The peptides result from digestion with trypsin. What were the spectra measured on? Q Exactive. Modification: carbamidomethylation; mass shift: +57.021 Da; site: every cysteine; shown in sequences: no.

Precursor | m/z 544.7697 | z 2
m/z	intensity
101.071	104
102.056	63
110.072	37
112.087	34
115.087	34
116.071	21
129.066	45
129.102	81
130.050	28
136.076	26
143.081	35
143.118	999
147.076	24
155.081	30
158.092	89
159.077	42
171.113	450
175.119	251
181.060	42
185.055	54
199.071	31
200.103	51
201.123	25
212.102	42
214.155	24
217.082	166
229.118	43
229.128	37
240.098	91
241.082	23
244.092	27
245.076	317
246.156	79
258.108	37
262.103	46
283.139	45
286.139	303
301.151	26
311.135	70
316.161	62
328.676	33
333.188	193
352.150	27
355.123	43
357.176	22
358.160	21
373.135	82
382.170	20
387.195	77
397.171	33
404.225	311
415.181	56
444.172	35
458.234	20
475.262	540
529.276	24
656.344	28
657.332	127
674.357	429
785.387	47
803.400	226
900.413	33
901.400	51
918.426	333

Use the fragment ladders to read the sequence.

The 2+ precursor ion, m/z 544.7697, has neutral mass 1087.525 Da.

The y series is read from the C-terminus and starts from water plus a proton (19.018):
y1 175.119: +156.101 = R
y2 246.156: +71.037 = A
y3 333.188: +87.032 = S
y4 404.225: +71.037 = A
y5 475.262: +71.037 = A
y7 674.357: +199.095 = a gap that fits A + Q (order open)
y8 803.400: +129.043 = E
y9 918.426: +115.026 = D
MH+ exceeds the last y ion by 170.11, corresponding to a gap that fits A + V, or G + L/I (order open)

b-ion series, N-terminus onward, starting at 1.007 (a proton):
b2 171.113: +170.106 = a gap that fits A + V, or G + L/I (order open)
b3 286.139: +115.026 = D
b4 415.181: +129.042 = E

The steps fix (170.106 Da)DE(199.095 Da)AASAR, where a mass stands for residues that they leave open.

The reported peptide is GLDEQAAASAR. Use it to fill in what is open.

170.106: GL, 170.106 by calculation
199.095: QA, 199.096 by calculation
The peptide's calculated mass is 1087.526 Da.

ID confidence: 99%
Matched peaks: 175.119 = y1, 246.156 = y2, 333.188 = y3, 404.225 = y4, 475.262 = y5, 674.357 = y7, 803.400 = y8, 918.426 = y9, 171.113 = b2, 286.139 = b3, 415.181 = b4, 158.092 = y1-NH3, 229.128 = y2-NH3, 316.161 = y3-NH3, 387.195 = y4-NH3, 458.234 = y5-NH3, 529.276 = y6-NH3, 656.344 = y7-H2O, 657.332 = y7-NH3, 328.676 = y7-H2O^2+, 785.387 = y8-H2O, 900.413 = y9-H2O, 901.400 = y9-NH3, 397.171 = b4-H2O, 143.118 = a2, 115.087 = internal AA-CO, 143.081 = internal AA, 159.077 = internal AS, 200.103 = internal QA, 201.123 = internal LD-CO, 217.082 = internal DE-CO, 229.118 = internal LD, 240.098 = internal EQ-H2O, 245.076 = internal DE, 258.108 = internal EQ, 301.151 = internal AAAS, 355.123 = internal DEQ-H2O, 358.160 = internal LDE, 373.135 = internal DEQ, 444.172 = internal DEQA, 101.071 = immonium Q, 102.056 = immonium E, 112.087 = immonium R-NH3